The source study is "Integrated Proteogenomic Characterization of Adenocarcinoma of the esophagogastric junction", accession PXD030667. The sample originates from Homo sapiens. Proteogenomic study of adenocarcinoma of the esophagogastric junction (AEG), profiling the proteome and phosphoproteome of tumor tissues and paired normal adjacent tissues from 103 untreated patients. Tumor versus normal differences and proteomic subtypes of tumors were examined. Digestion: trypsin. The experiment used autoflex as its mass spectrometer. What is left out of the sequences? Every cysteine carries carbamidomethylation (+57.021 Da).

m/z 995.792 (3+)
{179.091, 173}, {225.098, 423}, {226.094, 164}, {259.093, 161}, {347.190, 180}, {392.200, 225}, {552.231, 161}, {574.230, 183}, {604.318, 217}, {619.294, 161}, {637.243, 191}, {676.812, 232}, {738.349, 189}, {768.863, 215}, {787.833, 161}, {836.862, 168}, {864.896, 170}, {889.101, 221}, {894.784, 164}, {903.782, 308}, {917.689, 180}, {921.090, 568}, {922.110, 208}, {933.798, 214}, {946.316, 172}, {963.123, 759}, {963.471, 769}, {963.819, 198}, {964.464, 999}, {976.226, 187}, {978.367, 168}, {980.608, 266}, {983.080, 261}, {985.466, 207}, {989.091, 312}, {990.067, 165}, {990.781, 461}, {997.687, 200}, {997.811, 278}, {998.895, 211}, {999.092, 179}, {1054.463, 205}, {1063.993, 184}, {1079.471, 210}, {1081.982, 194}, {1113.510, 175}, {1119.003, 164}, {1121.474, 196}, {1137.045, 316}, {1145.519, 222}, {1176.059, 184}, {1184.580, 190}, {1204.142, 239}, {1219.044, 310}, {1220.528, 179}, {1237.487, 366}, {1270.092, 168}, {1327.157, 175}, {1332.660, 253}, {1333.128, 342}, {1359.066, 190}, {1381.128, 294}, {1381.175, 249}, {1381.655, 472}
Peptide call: SHPEVS(ph)IEHLGQVVQCSREEGLVCR
Confidence: 0.30
Alternative assignments: SHPEVSIEHLGQVVQCS(ph)REEGLVCR (prob. 0.25)
These differ only in where the modification sits.
Precursor neutral mass: 2984.354 Da
Fragment assignments, assuming the first: b2 225.10, y5 604.32, b6-H3PO4 619.29, b13-H2O²⁺ 738.35, precursor-H3PO4³⁺ 963.12, y23²⁺ 1381.13